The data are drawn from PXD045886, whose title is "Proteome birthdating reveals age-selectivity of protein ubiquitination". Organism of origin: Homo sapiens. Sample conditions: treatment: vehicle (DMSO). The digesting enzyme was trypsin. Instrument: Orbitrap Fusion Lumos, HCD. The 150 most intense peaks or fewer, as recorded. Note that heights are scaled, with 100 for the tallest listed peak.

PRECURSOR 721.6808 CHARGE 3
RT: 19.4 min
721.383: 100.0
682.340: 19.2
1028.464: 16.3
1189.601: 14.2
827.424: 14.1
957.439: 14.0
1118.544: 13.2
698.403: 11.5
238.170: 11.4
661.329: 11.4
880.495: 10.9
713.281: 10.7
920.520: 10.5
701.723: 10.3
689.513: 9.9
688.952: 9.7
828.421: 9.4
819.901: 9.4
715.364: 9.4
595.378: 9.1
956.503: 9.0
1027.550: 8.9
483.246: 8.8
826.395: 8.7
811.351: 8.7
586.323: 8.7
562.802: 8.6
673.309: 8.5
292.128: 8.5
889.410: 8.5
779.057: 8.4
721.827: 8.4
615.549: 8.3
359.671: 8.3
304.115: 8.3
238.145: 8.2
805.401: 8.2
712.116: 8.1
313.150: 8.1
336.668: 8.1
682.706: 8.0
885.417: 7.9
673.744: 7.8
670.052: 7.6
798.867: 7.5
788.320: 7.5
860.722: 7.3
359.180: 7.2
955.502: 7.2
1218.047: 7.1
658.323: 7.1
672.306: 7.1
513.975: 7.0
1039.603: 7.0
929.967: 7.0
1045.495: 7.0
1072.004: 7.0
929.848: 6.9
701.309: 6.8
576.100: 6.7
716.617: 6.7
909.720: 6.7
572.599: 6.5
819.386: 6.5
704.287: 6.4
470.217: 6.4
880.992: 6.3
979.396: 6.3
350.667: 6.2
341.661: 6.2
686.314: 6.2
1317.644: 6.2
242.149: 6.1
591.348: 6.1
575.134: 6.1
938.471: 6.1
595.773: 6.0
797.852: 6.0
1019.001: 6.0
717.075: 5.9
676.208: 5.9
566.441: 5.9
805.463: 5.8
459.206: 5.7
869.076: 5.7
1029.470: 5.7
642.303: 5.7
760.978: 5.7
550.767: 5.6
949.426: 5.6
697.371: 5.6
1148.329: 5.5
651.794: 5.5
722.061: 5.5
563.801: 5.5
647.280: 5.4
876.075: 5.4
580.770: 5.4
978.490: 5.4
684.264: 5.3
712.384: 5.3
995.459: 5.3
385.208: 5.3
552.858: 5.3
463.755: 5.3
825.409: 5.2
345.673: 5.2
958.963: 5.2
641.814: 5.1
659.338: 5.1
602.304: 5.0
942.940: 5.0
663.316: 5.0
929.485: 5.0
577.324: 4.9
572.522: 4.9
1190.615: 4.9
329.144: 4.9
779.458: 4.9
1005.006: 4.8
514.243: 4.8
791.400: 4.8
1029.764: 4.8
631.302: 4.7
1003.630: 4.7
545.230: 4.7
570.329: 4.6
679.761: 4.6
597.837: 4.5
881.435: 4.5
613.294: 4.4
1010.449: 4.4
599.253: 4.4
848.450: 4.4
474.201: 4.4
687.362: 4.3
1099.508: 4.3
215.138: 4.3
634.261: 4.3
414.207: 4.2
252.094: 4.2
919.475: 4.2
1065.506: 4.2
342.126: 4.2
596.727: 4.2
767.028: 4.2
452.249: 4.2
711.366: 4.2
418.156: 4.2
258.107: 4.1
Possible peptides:
- QTTVSNSQQAYQEAFEISK(+4.03) 0.60
Precursor neutral mass: 2162.021 Da
Assignments: 238.170 [y2+], 313.150 [b3-H2O+], 613.294 [b6-H2O+], 631.302 [b6+], 659.338 [y11++], 698.403 [y6+], 701.309 [b7-NH3+], 938.471 [y8-NH3+], 955.502 [y8+], 957.439 [b9-NH3+], 958.963 [y17-NH3++], 1028.464 [b10-NH3+], 1029.470 [b10-NH3+ 13C], 1045.495 [b10+], 1189.601 [y10+], 1317.644 [y11+]